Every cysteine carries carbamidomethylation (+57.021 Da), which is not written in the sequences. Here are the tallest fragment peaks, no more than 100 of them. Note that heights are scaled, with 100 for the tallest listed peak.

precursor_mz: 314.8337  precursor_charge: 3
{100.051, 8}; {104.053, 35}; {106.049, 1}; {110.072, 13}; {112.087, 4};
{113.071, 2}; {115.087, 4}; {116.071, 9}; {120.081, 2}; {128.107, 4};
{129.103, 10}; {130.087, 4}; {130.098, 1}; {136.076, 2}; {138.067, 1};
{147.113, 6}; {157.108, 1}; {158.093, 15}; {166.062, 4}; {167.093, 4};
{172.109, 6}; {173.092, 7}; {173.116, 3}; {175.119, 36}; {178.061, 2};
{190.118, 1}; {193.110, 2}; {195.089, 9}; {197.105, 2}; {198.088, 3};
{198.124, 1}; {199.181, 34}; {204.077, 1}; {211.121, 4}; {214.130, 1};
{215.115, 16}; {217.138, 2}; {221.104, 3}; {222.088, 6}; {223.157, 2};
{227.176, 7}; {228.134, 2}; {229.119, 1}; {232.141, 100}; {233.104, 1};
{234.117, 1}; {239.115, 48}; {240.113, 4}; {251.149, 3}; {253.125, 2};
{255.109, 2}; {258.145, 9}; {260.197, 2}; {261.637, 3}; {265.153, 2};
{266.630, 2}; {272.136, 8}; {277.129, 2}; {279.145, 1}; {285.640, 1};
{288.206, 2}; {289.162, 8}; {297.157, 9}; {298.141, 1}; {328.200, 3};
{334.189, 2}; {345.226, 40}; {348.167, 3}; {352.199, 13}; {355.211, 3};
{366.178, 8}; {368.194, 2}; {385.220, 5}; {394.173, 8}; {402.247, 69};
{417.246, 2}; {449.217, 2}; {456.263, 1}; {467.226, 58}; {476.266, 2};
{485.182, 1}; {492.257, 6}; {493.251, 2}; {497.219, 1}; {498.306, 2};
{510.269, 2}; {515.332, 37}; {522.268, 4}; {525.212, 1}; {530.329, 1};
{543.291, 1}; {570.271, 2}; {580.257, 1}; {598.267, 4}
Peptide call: THLDMIGR 99%
Mods: none
Chemical formula: C39H67N13O12S
Precursor mass error: +4.2 ppm
Explained intensity: 55%
Measured neutral mass: 941.479 Da
Order taken from the database: T1-H2
Fragment matches: 104.053: Imm-M | 110.072: Imm-H | 112.087: Imm-R-NH3 | 157.108: y1-H2O | 158.093: y1-NH3 | 173.116: y3^2+ | 175.119: y1 | 211.121: a2 | 214.130: y2-H2O | 215.115: y2-NH3 | 221.104: b2-H2O | 223.157: int(HL-CO) | 229.119: int(LD) | 232.141: y2 | 234.117: b4^2+ | 239.115: b2 | 251.149: int(HL) | 328.200: y3-NH3 | 334.189: b3-H2O | 345.226: y3 | 352.199: b3 | 366.178: int(HLD) | 449.217: b4-H2O | 467.226: b4 | 476.266: y4 | 497.219: int(HLDM) | 570.271: a5 | 580.257: b5-H2O | 598.267: b5

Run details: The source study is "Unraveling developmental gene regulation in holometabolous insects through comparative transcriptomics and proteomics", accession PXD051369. Sampled organism(s): Bombyx mori. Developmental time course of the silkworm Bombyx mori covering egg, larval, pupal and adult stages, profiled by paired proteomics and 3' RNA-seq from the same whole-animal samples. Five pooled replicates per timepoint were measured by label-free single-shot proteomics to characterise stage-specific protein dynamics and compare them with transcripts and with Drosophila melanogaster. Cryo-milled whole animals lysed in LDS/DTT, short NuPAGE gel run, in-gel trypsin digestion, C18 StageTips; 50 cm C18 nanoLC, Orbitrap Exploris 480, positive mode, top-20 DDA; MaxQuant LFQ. Sample details: material: whole animal; time: pupa, day 3 post-pupation; stage: pupa. Proteolytic enzyme: trypsin. Peptides were fragmented with HCD and the spectra were recorded on Orbitrap Exploris 480.